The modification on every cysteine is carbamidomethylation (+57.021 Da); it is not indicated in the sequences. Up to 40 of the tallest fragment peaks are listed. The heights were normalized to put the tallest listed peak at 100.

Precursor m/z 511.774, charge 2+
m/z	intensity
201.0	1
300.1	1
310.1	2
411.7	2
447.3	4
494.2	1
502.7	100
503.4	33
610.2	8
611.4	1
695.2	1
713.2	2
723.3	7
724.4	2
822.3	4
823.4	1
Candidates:
1) EAVLYHYK (prob. 99%)
Taxon: Oryza sativa
Fragment ions: {"precursor-H2O++": 502.7, "y4+": 610.2, "y5+": 723.3, "y6+": 822.3, "b6+": 713.2, "y5+ isotope": 724.4, "y2+": 310.1, "y6+ isotope": 823.4, "b3+": 300.1, "y4+ isotope": 611.4, "b2+": 201.0}

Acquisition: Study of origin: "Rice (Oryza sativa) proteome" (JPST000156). The sample is from Oryza sativa. Conditions of this sample: material: undifferentiated cultured cells; extract: tryptic digest; fraction: IEF fraction 5. Proteins were proteolysed with trypsin. Data were collected on LTQ Orbitrap. Fragment masses are of low resolution, good to about 0.5 m/z.